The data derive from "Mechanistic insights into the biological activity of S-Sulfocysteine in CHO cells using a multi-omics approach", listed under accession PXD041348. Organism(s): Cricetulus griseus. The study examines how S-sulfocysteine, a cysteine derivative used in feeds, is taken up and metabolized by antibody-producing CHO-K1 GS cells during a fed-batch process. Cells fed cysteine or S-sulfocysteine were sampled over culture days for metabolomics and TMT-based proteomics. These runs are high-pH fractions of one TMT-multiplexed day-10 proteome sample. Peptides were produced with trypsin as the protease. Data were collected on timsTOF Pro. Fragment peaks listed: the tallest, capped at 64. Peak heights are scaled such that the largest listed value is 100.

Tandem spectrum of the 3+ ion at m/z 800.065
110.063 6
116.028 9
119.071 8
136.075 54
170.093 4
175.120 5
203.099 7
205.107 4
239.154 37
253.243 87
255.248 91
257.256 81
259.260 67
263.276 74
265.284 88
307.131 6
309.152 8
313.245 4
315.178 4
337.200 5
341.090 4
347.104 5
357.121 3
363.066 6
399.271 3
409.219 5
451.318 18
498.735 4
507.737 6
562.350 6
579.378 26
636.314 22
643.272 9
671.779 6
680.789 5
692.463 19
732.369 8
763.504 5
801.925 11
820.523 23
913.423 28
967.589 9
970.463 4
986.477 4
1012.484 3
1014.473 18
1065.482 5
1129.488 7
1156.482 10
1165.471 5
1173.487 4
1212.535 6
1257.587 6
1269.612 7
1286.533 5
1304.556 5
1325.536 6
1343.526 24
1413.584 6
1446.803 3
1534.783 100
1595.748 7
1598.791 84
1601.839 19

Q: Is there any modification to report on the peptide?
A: Yes. Present: a TMTpro tag on the N-terminus, carbamidomethylation on C7 and a TMTpro tag on K16.

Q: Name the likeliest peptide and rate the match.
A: (tmtpro)-SEDYNTC(cam)EGAFGALQK(tmtpro)
Confidence in the match: very strong, 99%
Alternatives: none

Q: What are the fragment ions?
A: 136.08 (immonium Y); 347.10 (internal C(cam)EG); 451.32 (y1); 562.35 (y2-NH3); 579.38 (y2); 636.31 (b3); 692.46 (y3); 763.50 (y4); 820.52 (y5); 913.42 (b5); 967.59 (y6); 986.48 (a6); 1014.47 (b6); 1156.48 (b7-H2O); 1343.53 (b9-NH3); 1413.58 (b10-H2O)

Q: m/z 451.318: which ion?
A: The peak at m/z 451.318 belongs to y1, i.e. the last residue (K), charge 1+.

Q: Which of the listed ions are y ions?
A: y1, y2, y3, y4, y5 and y6.

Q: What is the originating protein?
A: Transportin-2 isoform X7 (Tnpo2, A0A9J7FKS6), residues 137 to 152 (not unique: other genes encoding it, 2).

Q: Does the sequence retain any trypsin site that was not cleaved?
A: No missed cleavages.